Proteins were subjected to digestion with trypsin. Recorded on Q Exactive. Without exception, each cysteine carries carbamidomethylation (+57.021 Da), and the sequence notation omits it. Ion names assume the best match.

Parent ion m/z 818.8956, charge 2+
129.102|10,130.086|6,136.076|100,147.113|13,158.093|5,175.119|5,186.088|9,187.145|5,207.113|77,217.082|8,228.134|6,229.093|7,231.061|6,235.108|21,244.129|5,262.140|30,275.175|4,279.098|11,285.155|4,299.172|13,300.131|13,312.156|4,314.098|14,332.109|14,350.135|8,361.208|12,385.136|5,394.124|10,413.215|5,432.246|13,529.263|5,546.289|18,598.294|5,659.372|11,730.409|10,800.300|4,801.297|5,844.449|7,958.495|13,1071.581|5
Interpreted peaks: 147.113 [y1] | 262.140 [y2] | 361.208 [y3] | 432.246 [y4] | 546.289 [y5] | 659.372 [y6] | 730.409 [y7] | 844.449 [y8] | 958.495 [y9] | 1071.581 [y10] | 235.108 [b2] | 350.135 [b3] | 129.102 [y1-H2O] | 130.086 [y1-NH3] | 244.129 [y2-H2O] | 529.263 [y5-NH3] | 207.113 [a2] | 158.093 [internal-NA-CO] | 186.088 [internal-NA] | 217.082 [internal-DT] | 228.134 [internal-LN] | 229.093 [internal-NN] | 231.061 [internal-DD] | 279.098 [internal-YD] | 285.155 [internal-NAV] | 299.172 [internal-NAL] | 300.131 [internal-NNA] | 314.098 [internal-DDT-H2O] | 332.109 [internal-DDT] | 394.124 [internal-YDD] | 413.215 [internal-LNNA] | 136.076 [immonium Y]
Candidate sequences:
1. AYDDTLNNALNAVDK [0.99]
Explained intensity: 93% | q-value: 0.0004 | Residues the ladder does not order: A1-Y2, D4-T5